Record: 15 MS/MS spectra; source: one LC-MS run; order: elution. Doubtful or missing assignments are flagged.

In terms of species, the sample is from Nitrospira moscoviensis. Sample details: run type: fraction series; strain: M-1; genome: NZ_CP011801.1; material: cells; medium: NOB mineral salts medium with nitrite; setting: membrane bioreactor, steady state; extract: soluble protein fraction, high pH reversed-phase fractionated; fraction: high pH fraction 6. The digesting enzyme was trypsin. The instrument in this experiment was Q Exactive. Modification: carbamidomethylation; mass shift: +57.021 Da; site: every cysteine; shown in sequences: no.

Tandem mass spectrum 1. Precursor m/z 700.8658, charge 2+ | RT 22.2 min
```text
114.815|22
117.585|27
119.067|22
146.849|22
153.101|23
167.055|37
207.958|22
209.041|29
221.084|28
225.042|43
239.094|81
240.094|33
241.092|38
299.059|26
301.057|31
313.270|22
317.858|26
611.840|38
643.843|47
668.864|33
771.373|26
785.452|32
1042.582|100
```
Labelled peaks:
785.452,y8
1042.582,y11 +GSL
643.843,y13^2 +PM[Oxidation]
Top candidate: NPM[Oxidation]GSLGSRPGALK (confidence 0.60)

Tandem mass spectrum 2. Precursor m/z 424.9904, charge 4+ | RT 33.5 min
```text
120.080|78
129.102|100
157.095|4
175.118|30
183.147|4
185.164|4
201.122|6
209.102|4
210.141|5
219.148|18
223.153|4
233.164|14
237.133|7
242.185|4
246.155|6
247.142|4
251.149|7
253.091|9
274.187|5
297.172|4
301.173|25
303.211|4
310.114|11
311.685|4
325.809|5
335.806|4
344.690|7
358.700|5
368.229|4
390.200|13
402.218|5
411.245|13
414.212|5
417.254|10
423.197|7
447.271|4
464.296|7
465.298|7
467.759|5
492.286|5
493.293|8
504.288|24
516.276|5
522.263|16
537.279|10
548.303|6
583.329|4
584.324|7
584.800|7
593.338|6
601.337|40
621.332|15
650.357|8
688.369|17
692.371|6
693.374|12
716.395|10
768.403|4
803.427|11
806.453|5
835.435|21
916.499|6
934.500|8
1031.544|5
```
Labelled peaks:
175.118,y1 +R
303.211,y2 +K
417.254,y3 +N
504.288,y4 +S
601.337,y5 +P
301.173,y5^2
688.369,y6 +S
344.690,y6^2
835.435,y7 +F
934.500,y8 +V
467.759,y8^2
242.185,b2 +LK
650.357,b6
583.329,y5-H2O
916.499,y8-H2O
129.102,internal VG-CO
157.095,internal VG
219.148,internal VF-CO
223.153,internal HL-CO
247.142,internal VF
251.149,internal HL
253.091,internal DH
310.114,internal GDH
423.197,internal GDHL
120.080,immonium F
Top candidate: LKVGDHLVFSPSNKR (confidence 0.99)
Calculated mass: 1695.9420 Da | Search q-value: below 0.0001 | Taxon: Nitrospira moscoviensis
Probable second peptide in the scan: KVVHIAEFVAR [z=3] - y2 246.155, b4 464.296, y4 492.286, y5 621.332, y6 692.371

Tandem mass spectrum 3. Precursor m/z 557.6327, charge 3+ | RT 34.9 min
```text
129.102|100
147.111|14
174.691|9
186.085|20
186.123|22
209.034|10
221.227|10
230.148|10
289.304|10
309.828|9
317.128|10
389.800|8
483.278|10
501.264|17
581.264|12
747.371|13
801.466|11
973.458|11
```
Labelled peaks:
147.111,y1 +K
973.458,y9
186.123,b2 +GK
129.102,y1-H2O
230.148,y2-CH4SO
501.264,y5-CH4SO
Top candidate: GKGQLTLTGHLGDVM[Oxidation]K (confidence 0.60)

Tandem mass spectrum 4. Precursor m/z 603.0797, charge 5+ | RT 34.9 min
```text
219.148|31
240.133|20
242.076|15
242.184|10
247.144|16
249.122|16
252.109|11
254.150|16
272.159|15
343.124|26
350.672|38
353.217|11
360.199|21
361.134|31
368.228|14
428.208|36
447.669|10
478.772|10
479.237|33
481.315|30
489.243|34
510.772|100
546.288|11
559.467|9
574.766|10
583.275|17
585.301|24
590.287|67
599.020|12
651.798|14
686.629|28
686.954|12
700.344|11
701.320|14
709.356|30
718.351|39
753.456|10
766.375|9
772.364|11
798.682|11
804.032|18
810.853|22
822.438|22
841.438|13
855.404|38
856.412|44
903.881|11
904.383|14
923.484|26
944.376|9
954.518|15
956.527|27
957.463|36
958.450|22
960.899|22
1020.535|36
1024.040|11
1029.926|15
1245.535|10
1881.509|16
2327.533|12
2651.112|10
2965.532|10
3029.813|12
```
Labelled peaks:
360.199,y3 +NAR
489.243,y4 +E
590.287,y5 +T
718.351,y6 +Q
855.404,y7 +H
428.208,y7^2
583.275,y9^2 +YF
651.798,y10^2 +H
810.853,y13^2 +GTC
903.881,y15^2 +GE
960.899,y16^2 +N
686.629,y17^3 +H
804.032,y21^3
361.134,b4
841.438,b9
954.518,b10 +I
546.288,b11^2 +H
700.344,y6-H2O
701.320,y6-NH3
350.672,y6-H2O^2
574.766,y9-NH3^2
242.076,b3-H2O
343.124,b4-H2O
766.375,b16-H2O^2
240.133,internal PAA
242.184,internal IK
252.109,internal HN
254.150,internal GTI-H2O
272.159,internal GTI
353.217,internal PAAI
368.228,internal KPAA
904.383,y15^2+i
Top candidate: DSGTIKPAAIHNGEGTCHYFHQTENAR (confidence 0.99)
Calculated mass: 3010.3740 Da | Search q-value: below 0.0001 | Taxon: Nitrospira moscoviensis

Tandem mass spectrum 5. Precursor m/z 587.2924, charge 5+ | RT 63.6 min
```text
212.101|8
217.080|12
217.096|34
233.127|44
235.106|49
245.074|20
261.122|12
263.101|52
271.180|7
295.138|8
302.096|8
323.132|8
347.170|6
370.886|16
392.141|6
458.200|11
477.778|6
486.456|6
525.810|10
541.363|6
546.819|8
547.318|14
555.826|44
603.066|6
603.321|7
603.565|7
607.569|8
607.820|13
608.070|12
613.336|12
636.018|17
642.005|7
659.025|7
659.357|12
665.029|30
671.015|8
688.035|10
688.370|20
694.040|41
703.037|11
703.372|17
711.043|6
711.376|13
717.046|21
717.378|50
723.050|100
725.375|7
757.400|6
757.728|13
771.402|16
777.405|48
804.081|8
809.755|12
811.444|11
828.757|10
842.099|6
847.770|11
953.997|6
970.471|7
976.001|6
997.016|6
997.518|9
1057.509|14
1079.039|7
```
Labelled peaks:
271.180,y4^2
555.826,y9^2
370.886,y9^3
613.336,y10^2 +D
811.444,y13^2 +PWI
636.018,y16^3 +GAR
665.029,y17^3 +S
694.040,y18^3 +S
723.050,y19^3 +S
777.405,y20^3 +Y
809.755,y21^3 +P
828.757,y22^3 +G
847.770,y23^3 +G
263.101,b2 +FD
392.141,b3 +E
546.819,y9-H2O^2
235.106,a2
212.101,internal GGP
217.080,internal DE-CO
233.127,internal PY-CO
245.074,internal DE
261.122,internal PY
302.096,internal DEG
Top candidate: FDEGGPYSSSGARPWIDAVNREPIRR (confidence 0.99)
Calculated mass: 2931.4376 Da | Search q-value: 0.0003 | Taxon: Nitrospira moscoviensis

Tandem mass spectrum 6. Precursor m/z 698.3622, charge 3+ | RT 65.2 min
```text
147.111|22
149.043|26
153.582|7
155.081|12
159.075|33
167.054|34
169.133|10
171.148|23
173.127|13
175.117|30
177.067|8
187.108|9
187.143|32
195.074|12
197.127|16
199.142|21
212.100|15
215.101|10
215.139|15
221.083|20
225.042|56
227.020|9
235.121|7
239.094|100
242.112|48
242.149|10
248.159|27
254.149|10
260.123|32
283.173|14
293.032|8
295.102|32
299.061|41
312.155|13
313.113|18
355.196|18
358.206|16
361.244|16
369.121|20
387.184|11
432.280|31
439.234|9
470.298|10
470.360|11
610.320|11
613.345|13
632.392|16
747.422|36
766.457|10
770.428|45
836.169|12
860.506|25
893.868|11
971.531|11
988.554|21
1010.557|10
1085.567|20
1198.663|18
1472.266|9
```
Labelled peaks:
147.111,y1 +K
248.159,y2 +T
361.244,y3 +L
432.280,y4 +A
632.392,y6 +TV
747.422,y7 +D
860.506,y8 +L
988.554,y9 +Q
159.075,b2 +SA
260.123,b3 +T
971.531,y9-NH3
242.112,b3-H2O
355.196,b4-H2O
212.100,internal GPG
254.149,internal PGV
387.184,internal DTVA
610.320,internal PGVQLD
Top candidate: SATISSTM[Oxidation]GPGVQLDTVALTK (confidence 0.99)
Calculated mass: 2092.0722 Da | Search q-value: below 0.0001 | Taxon: Nitrospira moscoviensis

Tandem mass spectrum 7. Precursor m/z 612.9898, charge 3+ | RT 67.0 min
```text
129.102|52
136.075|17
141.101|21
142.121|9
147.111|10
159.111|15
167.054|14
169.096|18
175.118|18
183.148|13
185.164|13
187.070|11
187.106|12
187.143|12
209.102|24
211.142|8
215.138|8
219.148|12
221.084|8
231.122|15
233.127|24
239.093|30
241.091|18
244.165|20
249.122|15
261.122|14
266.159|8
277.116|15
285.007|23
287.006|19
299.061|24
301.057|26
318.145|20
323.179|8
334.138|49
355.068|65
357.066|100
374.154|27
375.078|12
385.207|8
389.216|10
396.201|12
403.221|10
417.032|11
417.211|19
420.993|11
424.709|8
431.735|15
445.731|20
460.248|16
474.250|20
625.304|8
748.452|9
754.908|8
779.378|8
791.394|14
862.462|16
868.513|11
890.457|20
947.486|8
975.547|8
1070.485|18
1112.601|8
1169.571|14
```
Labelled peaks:
175.118,y1 +R
779.378,y6
1070.485,y8 +YQ
1169.571,y9 +V
215.138,b2 +IT
187.143,a2
136.075,immonium Y
Top candidate: ITDPLKVYQNFQSQR (confidence 0.90)
Calculated mass: 1835.9530 Da | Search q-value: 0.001 | Taxon: Nitrospira moscoviensis

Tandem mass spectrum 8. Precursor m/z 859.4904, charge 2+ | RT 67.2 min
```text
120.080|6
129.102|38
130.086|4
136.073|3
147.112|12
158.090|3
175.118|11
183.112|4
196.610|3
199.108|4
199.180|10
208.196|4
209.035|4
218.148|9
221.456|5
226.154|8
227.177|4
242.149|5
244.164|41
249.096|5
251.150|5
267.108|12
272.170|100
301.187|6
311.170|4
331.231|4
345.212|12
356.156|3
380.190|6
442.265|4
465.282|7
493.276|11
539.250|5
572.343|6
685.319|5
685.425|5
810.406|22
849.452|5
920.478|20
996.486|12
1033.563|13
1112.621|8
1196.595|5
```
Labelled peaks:
147.112,y1 +K
244.164,y2 +P
345.212,y3 +T
572.343,y5 +QV
685.425,y6 +I
1112.621,y10
227.177,b2 +LI
493.276,b4 +EH
849.452,b7 +LDQ
920.478,b8 +A
1033.563,b9 +I
129.102,y1-H2O
130.086,y1-NH3
226.154,y2-H2O
199.180,a2
465.282,a4
380.190,internal IEH
442.265,internal IQVT
Top candidate: LIEHLDQAIIQVTPK (confidence 0.99)
Calculated mass: 1716.9774 Da | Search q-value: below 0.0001 | Taxon: Nitrospira moscoviensis

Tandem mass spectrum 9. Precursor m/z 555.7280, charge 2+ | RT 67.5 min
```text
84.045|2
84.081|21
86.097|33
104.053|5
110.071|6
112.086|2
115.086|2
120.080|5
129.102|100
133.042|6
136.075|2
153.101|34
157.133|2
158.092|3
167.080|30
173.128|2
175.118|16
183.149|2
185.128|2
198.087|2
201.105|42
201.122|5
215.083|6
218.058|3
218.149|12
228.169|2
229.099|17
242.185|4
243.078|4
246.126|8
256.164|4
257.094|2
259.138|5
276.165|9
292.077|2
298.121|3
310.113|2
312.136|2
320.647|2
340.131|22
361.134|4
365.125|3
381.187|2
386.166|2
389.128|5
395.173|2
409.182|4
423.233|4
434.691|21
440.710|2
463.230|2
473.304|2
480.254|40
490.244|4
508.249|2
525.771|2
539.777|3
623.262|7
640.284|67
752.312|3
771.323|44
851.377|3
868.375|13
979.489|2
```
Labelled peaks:
175.118,y1 +R
276.165,y2 +T
423.233,y3 +F
480.254,y4 +G
640.284,y5 +C
320.647,y5^2
771.323,y6 +M
386.166,y6^2
868.375,y7 +P
434.691,y7^2
243.078,b2 +[Gln->pyro-Glu]-QM
340.131,b3 +P
158.092,y1-NH3
259.138,y2-NH3
463.230,y4-NH3
623.262,y5-NH3
84.045,a1
215.083,a2
312.136,a3
201.105,internal MP-CO
218.058,internal CG
229.099,internal MP
292.077,internal MC
365.125,internal CGF
389.128,internal PMC
104.053,immonium M
112.086,immonium R-NH3
120.080,immonium F
133.042,immonium C(cam)
Top candidate: [Gln->pyro-Glu]-QMPMCGFTR (confidence 0.99)
Calculated mass: 1109.4456 Da | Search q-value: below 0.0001 | Taxon: Nitrospira moscoviensis

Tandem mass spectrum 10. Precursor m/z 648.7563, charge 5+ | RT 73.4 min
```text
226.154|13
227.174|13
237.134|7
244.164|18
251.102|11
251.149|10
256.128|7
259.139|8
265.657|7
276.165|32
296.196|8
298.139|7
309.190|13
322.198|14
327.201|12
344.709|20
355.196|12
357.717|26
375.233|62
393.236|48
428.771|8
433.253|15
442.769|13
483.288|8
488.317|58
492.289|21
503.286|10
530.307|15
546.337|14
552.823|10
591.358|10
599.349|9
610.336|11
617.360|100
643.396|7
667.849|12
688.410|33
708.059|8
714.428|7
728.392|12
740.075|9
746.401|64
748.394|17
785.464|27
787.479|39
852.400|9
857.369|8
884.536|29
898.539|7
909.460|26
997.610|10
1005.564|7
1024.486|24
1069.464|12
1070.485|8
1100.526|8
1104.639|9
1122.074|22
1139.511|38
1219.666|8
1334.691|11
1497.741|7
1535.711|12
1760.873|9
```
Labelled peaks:
276.165,y2 +TR
375.233,y3 +V
488.317,y4 +I
617.360,y5 +E
746.401,y6 +E
909.460,y7 +Y
1024.486,y8 +D
1139.511,y9 +D
1535.711,y13
1760.873,y15 +PK
1122.074,y20^2
748.394,y20^3
643.396,b6
322.198,b6^2
898.539,b9 +LAA
997.610,b10 +V
259.139,y2-NH3
599.349,y5-H2O
728.392,y6-H2O
226.154,internal KP
237.134,internal VH
251.149,internal HL
256.128,internal PTG
296.196,internal PVV
298.139,internal PEA
355.196,internal KPE
433.253,internal PVVH
483.288,internal PTGVK
530.307,internal PPVVH
546.337,internal PVVHL
Top candidate: LPPVVHLAAVPTGVKPKPEAVDDYEEIVTR (confidence 0.90)
Calculated mass: 3238.7602 Da | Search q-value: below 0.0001 | Taxon: Nitrospira moscoviensis

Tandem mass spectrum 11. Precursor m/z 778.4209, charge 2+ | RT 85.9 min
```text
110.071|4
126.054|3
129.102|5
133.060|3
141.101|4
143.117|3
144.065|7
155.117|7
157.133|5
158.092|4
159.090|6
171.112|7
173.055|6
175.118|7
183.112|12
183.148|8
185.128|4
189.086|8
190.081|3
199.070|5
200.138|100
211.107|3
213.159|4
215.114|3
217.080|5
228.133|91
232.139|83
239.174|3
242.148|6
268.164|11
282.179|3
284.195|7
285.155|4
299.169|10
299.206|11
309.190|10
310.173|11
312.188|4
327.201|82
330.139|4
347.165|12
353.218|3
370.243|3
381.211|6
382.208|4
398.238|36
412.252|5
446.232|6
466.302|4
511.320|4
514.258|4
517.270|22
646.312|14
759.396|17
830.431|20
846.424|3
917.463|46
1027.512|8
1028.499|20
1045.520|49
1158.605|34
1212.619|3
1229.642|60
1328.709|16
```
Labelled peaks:
175.118,y1 +R
232.139,y2 +G
347.165,y3 +D
446.232,y4 +V
517.270,y5 +A
646.312,y6 +E
759.396,y7 +L
830.431,y8 +A
917.463,y9 +S
1045.520,y10 +Q
1158.605,y11 +I
1229.642,y12 +A
1328.709,y13 +V
228.133,b2 +NL
327.201,b3 +V
398.238,b4 +A
511.320,b5 +I
158.092,y1-NH3
215.114,y2-NH3
330.139,y3-NH3
1027.512,y10-H2O
1028.499,y10-NH3
514.258,y10-H2O^2
1212.619,y12-NH3
211.107,b2-NH3
309.190,b3-H2O
310.173,b3-NH3
381.211,b4-NH3
200.138,a2
299.206,a3
370.243,a4
143.117,internal VA-CO
157.133,internal AI-CO
171.112,internal VA
173.055,internal DG
185.128,internal AI
213.159,internal LV
242.148,internal IQ
284.195,internal LVA
412.252,internal VAIQ
Top candidate: NLVAIQSALEAVDGR (confidence 0.99)
Calculated mass: 1554.8366 Da | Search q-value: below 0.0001 | Taxon: Nitrospira moscoviensis

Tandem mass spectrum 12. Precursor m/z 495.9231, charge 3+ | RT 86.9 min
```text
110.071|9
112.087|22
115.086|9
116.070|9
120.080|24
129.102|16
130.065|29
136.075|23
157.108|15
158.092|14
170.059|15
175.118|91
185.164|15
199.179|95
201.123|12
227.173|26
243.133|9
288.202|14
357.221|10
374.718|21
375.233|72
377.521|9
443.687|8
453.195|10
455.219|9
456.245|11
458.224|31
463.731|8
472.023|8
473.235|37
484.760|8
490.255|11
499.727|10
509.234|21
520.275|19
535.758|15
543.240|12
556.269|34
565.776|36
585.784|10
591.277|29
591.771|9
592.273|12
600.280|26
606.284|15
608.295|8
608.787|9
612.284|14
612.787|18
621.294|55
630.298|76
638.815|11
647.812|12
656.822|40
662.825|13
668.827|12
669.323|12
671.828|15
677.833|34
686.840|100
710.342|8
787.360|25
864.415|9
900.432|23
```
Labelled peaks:
175.118,y1 +R
565.776,y8^2
377.521,y8^3
630.298,y9^2 +E
686.840,y10^2 +L
227.173,b2 +LL
157.108,y1-H2O
158.092,y1-NH3
621.294,y9-H2O^2
677.833,y10-H2O^2
647.812,b10-NH3^2
199.179,a2
112.087,immonium R-NH3
Top candidate: LLERCPEERQR (confidence 0.90)
Calculated mass: 1484.7518 Da | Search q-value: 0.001 | Taxon: Nitrospira moscoviensis

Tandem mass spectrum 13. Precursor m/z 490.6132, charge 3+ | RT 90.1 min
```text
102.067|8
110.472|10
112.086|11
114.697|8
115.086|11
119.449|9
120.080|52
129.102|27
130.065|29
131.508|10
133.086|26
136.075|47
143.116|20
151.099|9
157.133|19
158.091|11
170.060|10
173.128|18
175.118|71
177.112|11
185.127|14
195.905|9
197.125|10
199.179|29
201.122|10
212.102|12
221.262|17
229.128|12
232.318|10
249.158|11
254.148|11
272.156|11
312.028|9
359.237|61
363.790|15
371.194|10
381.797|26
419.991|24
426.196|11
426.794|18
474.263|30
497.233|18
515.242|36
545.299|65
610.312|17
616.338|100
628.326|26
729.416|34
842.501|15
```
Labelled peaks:
175.118,y1 +R
359.237,y3 +LA
474.263,y4 +D
545.299,y5 +A
616.338,y6 +A
729.416,y7 +L
842.501,y8 +L
515.242,b6
628.326,b7 +I
158.091,y1-NH3
229.128,y2-NH3
426.196,b5-H2O
497.233,b6-H2O
610.312,b7-H2O
143.116,a2
157.133,internal AI-CO
185.127,internal AI
254.148,internal SAI-H2O
272.156,internal SAI
112.086,immonium R-NH3
Top candidate: LGDASAILLAADLAR (confidence 0.99)
Calculated mass: 1468.8249 Da | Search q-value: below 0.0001 | Taxon: Nitrospira moscoviensis

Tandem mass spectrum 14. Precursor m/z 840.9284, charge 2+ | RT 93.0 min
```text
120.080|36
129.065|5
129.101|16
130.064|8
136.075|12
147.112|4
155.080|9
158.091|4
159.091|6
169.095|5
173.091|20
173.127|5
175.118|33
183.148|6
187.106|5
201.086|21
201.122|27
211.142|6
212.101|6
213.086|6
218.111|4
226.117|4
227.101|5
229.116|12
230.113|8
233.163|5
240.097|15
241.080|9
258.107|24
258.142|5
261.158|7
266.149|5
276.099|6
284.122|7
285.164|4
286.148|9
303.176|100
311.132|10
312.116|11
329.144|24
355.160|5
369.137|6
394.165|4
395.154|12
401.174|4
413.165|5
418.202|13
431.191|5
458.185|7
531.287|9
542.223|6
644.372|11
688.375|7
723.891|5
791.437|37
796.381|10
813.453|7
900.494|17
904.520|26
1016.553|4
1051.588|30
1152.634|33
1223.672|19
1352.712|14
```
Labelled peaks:
175.118,y1 +R
303.176,y2 +Q
418.202,y3 +D
531.287,y4 +L
644.372,y5 +L
791.437,y6 +F
904.520,y7 +I
1051.588,y8 +F
1152.634,y9 +T
1223.672,y10 +A
1352.712,y11 +E
201.086,b2 +AE
329.144,b3 +Q
458.185,b4 +E
158.091,y1-NH3
285.164,y2-H2O
286.148,y2-NH3
401.174,y3-NH3
311.132,b3-H2O
312.116,b3-NH3
173.091,a2
201.122,internal LD-CO
229.116,internal LD
230.113,internal EQ-CO
233.163,internal FI-CO
240.097,internal EQ-H2O
258.107,internal EQ
261.158,internal FI
120.080,immonium F
Top candidate: AEQEATFIFLLDQR (confidence 0.99)
Calculated mass: 1679.8519 Da | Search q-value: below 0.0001 | Taxon: Nitrospira moscoviensis

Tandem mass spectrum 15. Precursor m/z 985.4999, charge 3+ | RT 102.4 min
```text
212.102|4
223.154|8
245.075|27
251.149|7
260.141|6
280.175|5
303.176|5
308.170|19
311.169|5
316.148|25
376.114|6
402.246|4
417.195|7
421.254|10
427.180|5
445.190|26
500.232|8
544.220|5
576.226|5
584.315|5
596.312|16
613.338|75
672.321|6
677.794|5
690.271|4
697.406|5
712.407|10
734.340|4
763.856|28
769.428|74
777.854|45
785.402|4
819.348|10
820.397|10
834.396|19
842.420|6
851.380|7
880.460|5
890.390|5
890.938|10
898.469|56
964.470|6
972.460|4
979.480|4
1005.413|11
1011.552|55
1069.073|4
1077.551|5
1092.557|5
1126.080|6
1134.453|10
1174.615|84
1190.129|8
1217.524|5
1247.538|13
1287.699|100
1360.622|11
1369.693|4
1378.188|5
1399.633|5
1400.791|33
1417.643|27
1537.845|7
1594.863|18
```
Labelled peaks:
303.176,y2 +QR
402.246,y3 +V
613.338,y5 +PN
712.407,y6 +V
769.428,y7 +G
898.469,y8 +E
1011.552,y9 +L
1174.615,y10 +Y
1287.699,y11 +L
1400.791,y12 +I
1537.845,y13 +H
1594.863,y14 +G
1126.080,y20^2
1190.129,y21^2 +K
316.148,b3 +SID
445.190,b4 +E
576.226,b5 +M
819.348,b7 +KD
890.390,b8 +A
1005.413,b9 +D
1134.453,b10 +E
1247.538,b11 +L
1360.622,b12 +I
1417.643,b13 +G
777.854,b14^2 +H
834.396,b15^2 +I
890.938,b16^2 +L
972.460,b17^2 +Y
596.312,y5-NH3
880.460,y8-H2O
427.180,b4-H2O
1399.633,b13-H2O
417.195,a4
212.102,internal PN
223.154,internal HI-CO
245.075,internal DE
251.149,internal HI
260.141,internal MK
308.170,internal IGH
311.169,internal VPN
376.114,internal DEM
421.254,internal LIGH
Top candidate: SIDEMKDADELIGHILYLEGVPNVQR (confidence 0.99)
Calculated mass: 2953.4855 Da | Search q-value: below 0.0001 | Taxon: Nitrospira moscoviensis